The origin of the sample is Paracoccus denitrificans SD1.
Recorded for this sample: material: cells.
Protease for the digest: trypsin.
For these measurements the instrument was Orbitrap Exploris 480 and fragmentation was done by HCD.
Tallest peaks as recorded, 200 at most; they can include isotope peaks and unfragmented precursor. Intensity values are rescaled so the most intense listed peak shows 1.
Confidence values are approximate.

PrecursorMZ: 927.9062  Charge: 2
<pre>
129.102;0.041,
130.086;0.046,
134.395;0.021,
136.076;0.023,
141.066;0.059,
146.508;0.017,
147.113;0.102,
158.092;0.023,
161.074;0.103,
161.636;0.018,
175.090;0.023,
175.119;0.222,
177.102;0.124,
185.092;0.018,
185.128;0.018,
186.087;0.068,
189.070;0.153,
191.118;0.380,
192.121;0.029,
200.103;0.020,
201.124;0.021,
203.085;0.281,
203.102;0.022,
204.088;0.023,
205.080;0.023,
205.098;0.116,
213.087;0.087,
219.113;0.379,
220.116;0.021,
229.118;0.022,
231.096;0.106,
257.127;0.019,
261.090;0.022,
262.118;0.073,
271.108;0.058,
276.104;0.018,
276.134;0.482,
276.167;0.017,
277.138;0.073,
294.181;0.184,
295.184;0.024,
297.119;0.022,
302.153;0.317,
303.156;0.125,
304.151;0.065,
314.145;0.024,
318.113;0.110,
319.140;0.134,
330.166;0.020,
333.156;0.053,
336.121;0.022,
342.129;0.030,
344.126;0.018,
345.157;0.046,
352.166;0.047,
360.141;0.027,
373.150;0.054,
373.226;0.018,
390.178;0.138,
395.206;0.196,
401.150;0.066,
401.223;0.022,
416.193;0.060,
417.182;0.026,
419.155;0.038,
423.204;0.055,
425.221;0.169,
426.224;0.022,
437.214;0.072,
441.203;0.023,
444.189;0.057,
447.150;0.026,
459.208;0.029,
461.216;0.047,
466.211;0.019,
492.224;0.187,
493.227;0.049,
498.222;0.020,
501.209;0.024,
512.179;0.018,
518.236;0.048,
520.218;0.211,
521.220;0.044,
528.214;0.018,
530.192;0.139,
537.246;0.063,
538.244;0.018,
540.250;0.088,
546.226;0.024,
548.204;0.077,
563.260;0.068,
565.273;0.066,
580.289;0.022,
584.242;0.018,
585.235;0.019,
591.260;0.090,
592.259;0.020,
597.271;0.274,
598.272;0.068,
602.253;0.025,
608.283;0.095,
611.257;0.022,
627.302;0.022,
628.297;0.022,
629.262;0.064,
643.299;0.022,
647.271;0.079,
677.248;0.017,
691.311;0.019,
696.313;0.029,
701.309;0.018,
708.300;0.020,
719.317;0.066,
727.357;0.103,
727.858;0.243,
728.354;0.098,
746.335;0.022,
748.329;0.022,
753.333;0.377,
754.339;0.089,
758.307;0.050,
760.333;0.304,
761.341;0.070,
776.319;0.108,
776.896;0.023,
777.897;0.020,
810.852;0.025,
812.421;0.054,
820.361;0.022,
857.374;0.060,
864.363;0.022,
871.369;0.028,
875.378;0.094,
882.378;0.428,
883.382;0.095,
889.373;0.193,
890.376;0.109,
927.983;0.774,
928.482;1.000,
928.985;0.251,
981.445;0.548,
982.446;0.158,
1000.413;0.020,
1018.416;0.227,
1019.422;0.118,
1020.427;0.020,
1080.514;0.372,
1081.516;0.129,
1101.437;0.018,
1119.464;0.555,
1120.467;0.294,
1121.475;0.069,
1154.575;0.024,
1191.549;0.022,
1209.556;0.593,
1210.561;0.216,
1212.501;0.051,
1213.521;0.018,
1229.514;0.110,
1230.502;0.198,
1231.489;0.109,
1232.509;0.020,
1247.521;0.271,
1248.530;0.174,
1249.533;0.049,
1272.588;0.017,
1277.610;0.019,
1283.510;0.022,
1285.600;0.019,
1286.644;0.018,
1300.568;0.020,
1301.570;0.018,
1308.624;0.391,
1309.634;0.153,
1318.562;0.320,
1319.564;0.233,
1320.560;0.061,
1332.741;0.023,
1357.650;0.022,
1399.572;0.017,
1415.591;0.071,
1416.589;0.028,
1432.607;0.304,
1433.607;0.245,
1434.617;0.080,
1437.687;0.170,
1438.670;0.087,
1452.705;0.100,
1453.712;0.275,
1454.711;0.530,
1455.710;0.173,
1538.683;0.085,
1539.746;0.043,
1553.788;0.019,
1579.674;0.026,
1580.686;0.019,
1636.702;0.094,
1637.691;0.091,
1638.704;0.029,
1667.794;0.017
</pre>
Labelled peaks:
ion	m/z
y1 +K	147.11
y2 +F	294.18
y3 +M	425.22
y4 +D	540.25
y5 +G	597.27
y6 +Y	760.33
y7 +E	889.37
y8 +E	1018.42
y9 +T	1119.46
y10 +Q	1247.52
y11 +A	1318.56
y12 +N	1432.61
y13 +F	1579.67
y14 +G	1636.70
b2 +AF	219.11
b3 +G	276.13
b4 +F	423.20
b5 +N	537.25
b6 +A	608.28
y1-18	129.10
y1-17	130.09
y7-18	871.37
y8-18	1000.41
y10-18	1229.51
y10-17	1230.50
b5-17	520.22
b6-17	591.26
b7-17	719.32
b8-17	820.36
a2	191.12
a4	395.21
a6	580.29
internal-NAQ	314.15
internal-GFN	319.14
internal-FNA	333.16
internal-YGD	336.12
internal-TEE-18	342.13
internal-FGF	352.17
internal-TEE	360.14
internal-GFNA	390.18
internal-FNAQ	461.22
internal-FGFN	466.21
Y immonium	136.08
a2+i	192.12
b2+i	220.12
b3+i	277.14
y2+i	295.18
y3+i	426.22
b5-17+i	521.22
b5+i	538.24
b6-17+i	592.26
y5+i	598.27
y6+i	761.34
y7+i	890.38
y8+i	1019.42
y8+2i	1020.43
y9+i	1120.47
y9+2i	1121.48
y10+i	1248.53
y10+2i	1249.53
y11+i	1319.56
y11+2i	1320.56
y12+i	1433.61
y12+2i	1434.62
y13+i	1580.69
y14+i	1637.69
y14+2i	1638.70
Ranked matches: {"AFGFNAQTEEYGDMFK": "very strong, 99%"}
Mods: none | Chemical formula: C84H115N19O27S | Calculated mass: 1853.7931 Da | Explained intensity: 39% | From protein: Chaperonin GroEL (groEL1, A1B877)
Probably mixed in: GMETEVEVVEGMQFDR [z=2] - y1 175.12, b2 189.07, b3 318.11, y3 437.21, b5 548.20, y4 565.27, b6 647.27, y5 696.31, y6 753.33, b8 875.38, y7 882.38, y8 981.45, y9 1080.51, y10 1209.56, y11 1308.62